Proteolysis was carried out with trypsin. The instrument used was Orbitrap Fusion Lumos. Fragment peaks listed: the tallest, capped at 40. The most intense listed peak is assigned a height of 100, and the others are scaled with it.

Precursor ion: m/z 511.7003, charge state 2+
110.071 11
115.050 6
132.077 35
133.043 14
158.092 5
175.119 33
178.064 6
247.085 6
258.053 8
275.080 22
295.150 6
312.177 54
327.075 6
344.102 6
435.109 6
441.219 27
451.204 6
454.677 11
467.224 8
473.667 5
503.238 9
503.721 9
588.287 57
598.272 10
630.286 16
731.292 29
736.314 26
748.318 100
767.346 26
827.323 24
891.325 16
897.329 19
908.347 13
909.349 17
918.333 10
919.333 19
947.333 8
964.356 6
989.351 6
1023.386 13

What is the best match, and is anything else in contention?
{"NC(+57.02)C(+57.02)FEHR": "firm, 99%"}

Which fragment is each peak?
mz,ion
748.318,y5
588.287,y4
312.177,y2
175.119,y1
731.292,y5-NH3
441.219,y3
275.080,b2
891.325,y6-NH3
133.043,immonium C(cam)
908.347,y6
110.071,immonium H
454.677,y6^2+
258.053,b2-NH3
435.109,b3
295.150,y2-NH3
247.085,a2
158.092,y1-NH3

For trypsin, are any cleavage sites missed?
Zero.

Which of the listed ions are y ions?
y1, y2, y3, y4, y5 and y6.

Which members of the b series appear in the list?
b2 and b3.